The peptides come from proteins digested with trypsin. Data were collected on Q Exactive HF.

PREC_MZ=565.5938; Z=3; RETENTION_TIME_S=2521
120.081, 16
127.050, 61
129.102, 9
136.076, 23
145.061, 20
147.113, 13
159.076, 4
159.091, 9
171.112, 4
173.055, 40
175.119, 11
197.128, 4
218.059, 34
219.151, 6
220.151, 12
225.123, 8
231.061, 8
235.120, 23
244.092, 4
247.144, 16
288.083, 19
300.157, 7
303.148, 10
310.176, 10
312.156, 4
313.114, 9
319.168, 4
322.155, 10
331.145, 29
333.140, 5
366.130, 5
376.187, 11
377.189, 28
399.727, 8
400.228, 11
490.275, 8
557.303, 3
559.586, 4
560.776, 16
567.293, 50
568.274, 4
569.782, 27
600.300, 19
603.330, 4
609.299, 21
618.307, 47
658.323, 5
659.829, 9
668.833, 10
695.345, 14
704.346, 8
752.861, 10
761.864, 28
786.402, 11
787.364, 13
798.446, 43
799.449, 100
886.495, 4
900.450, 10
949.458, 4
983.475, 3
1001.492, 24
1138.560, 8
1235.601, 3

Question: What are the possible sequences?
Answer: GDDATPHTIENSFYK
Confidence: confident

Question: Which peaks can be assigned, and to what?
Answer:
| m/z | ion |
|---|---|
| 120.08 | imm. F |
| 129.10 | y1-H2O |
| 136.08 | imm. Y |
| 145.06 | a2 |
| 147.11 | y1 |
| 173.06 | b2 |
| 288.08 | b3 |
| 310.18 | y2 |
| 559.59 | parent-H2O+++ |
| 560.78 | y9-H2O++ |
| 569.78 | y9++ |
| 609.30 | y10-H2O++ |
| 618.31 | y10++ |
| 658.32 | y5 |
| 659.83 | y11-H2O++ |
| 668.83 | y11++ |
| 695.35 | y12-H2O++ |
| 704.35 | y12++ |
| 752.86 | y13-H2O++ |
| 761.86 | y13++ |
| 787.36 | y6 |
| 900.45 | y7 |
| 983.48 | y8-H2O |
| 1001.49 | y8 |
| 1138.56 | y9 |
| 1235.60 | y10 |

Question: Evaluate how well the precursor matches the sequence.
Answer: Error +0.7 ppm vs. calculated m/z 565.5934.

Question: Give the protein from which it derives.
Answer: Slr1406 protein (slr1406, P73592), residues 77 to 91.

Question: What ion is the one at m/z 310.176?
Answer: Identity of m/z 310.176: y2 - the last 2 residues (YK), charge 1+.

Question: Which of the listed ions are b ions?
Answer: b2 and b3.